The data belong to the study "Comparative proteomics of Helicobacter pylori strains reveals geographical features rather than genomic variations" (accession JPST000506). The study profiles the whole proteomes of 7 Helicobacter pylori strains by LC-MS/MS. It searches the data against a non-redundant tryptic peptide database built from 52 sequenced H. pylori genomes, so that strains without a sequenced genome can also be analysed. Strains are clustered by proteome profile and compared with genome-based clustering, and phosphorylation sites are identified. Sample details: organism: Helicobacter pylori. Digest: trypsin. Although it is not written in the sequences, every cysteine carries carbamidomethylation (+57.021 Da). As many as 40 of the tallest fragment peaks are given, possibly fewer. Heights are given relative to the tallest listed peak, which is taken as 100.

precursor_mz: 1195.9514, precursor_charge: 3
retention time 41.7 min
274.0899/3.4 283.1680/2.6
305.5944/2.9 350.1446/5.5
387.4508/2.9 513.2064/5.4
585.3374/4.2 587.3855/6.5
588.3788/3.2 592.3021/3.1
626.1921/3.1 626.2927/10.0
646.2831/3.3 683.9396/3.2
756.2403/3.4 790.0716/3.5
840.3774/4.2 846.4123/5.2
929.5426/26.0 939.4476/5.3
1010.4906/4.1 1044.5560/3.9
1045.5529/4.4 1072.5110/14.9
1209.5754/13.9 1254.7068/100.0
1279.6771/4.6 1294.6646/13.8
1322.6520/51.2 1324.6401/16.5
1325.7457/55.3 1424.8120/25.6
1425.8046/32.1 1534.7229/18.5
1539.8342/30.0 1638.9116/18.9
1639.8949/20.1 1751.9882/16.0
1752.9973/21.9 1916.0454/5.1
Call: RISVECTPEHLPDHYLVDVAPLDVNESILVR
Confidence in the match: confident, 99%
Not ruled out: none close
Modified residues: only the fixed ones | Elemental formula: C158H253N43O50S | Calculated monoisotopic mass: 3584.8297 Da | Error: +0.7 ppm | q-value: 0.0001 | Taxon: Helicobacter pylori | Order taken from the database: R1-E5, C6-T7, P8-E9, P12-D13, H14-Y15, P21-L22, V24-E26, S27-R31
Assignments: y5 = 587.3855; y8 = 929.5426; y9 = 1044.5560; y11 = 1254.7068; y12 = 1325.7457; y13 = 1424.8120; y14 = 1539.8342; y15 = 1638.9116; y16 = 1751.9882; b5 = 585.3374; b7 = 846.4123; b9 = 1072.5110; b10 = 1209.5754; b11 = 1322.6520; b13 = 1534.7229; a11 = 1294.6646; int. PDH = 350.1446; int. PDHY = 513.2064; int. PDHYL = 626.2927; y9 isotope = 1045.5529; y13 isotope = 1425.8046; y16 isotope = 1752.9973